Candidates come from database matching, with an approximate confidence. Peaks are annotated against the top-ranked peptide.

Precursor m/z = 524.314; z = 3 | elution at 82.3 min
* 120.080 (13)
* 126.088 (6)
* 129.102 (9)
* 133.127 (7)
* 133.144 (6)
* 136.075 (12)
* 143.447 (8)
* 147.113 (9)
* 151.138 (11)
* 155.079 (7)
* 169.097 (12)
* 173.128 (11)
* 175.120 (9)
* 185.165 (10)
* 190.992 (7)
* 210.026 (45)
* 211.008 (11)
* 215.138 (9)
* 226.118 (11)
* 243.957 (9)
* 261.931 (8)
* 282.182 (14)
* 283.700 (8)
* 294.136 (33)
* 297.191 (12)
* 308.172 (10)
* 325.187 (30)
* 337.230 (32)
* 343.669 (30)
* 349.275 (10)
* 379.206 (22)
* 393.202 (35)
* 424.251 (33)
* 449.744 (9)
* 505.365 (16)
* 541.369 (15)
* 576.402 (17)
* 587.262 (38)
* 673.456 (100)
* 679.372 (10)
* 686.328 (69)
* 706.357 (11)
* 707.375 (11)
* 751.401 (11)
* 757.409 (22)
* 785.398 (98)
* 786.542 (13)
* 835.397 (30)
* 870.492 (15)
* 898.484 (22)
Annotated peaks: 133.13: y1-H2O, 151.14: y1, 169.10: int PA, 226.12: int PAG, 282.18: int LPA, 294.14: b5++, 325.19: int PAGV, 337.23: y7++, 343.67: b6++, 349.28: y3, 393.20: b7++, 449.74: b8++, 505.37: y5, 576.40: y6, 587.26: b5, 673.46: y7, 686.33: b6, 757.41: a7, 785.40: b7, 786.54: y8, 870.49: a8, 898.48: b8
Putative IDs: {"HR[Label:13C(6)]DGDVVLPAGVVVK[Label:2H(4)]": 0.99}
Formula: C63[13C]6H113[2H]4N21O20 | From protein: Smad nuclear-interacting protein 1 (SNIP1, Q8TAD8) | Location: 16-30 | Organism: Homo sapiens

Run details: The sample was prepared from Homo sapiens. Triplex SILAC HEK293T, PP7-tagged RNA baits captured with PCP-3xFLAG on M2 FLAG beads; on-bead DTT reduction and trypsin digestion; 50 cm PepMap C18 nano-LC, 180 min gradient; Orbitrap Fusion. The sample: strain: HEK293T; material: cells; extract: FLAG pull-down of PP7-tagged RNA. Proteins were subjected to digestion with trypsin. The measurements used Orbitrap Fusion as the mass spectrometer and HCD for fragmentation.